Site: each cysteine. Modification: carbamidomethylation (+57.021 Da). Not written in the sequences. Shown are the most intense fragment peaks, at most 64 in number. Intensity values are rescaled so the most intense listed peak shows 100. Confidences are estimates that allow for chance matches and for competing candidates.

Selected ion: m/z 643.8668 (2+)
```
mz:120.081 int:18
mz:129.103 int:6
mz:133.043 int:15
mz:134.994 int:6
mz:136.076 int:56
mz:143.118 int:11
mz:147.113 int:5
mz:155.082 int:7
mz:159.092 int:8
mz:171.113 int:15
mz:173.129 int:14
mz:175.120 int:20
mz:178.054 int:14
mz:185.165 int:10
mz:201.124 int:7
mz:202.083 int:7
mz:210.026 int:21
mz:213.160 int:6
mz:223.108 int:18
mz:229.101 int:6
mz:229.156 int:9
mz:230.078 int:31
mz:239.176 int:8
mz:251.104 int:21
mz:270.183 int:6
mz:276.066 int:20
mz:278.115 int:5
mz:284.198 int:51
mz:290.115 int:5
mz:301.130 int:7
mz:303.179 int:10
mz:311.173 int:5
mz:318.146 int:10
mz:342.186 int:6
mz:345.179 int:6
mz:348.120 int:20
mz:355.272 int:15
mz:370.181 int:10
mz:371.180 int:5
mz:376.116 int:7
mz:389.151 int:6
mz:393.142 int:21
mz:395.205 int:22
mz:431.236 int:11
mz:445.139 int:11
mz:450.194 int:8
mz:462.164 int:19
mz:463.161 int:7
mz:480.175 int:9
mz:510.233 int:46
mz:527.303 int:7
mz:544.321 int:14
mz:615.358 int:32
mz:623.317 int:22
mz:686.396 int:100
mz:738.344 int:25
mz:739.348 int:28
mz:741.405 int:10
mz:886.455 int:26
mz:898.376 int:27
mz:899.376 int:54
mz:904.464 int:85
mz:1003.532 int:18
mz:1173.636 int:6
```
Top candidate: LGLVW[Dioxidation]AALQGAR, probability 90%
Mods: dioxidation on W5
Elemental formula: C58H95N17O16
Calculated mass: 1285.7143 Da
Bond coverage: 10 of 11
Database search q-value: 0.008
Source protein: Laminin subunit alpha-5 (LAMA5, O15230)
Residues: 2583-2594
Protein's organism: Homo sapiens
Annotated peaks:
m/z 143.118: a2
m/z 159.092: W immonium
m/z 171.113: b2
m/z 175.120: y1
m/z 270.183: internal GLV
m/z 284.198: b3
m/z 303.179: y3
m/z 431.236: y4
m/z 544.321: y5
m/z 615.358: y6
m/z 686.396: y7
m/z 904.464: y8
m/z 1003.532: y9
m/z 1173.636: y11

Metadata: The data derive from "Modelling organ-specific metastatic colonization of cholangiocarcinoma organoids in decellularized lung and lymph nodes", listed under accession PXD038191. The sample is from Homo sapiens. Conditions of this sample: material: decellularized lung tissue. The protease used was trypsin. MS/MS on Orbitrap Fusion Lumos, fragmentation by HCD.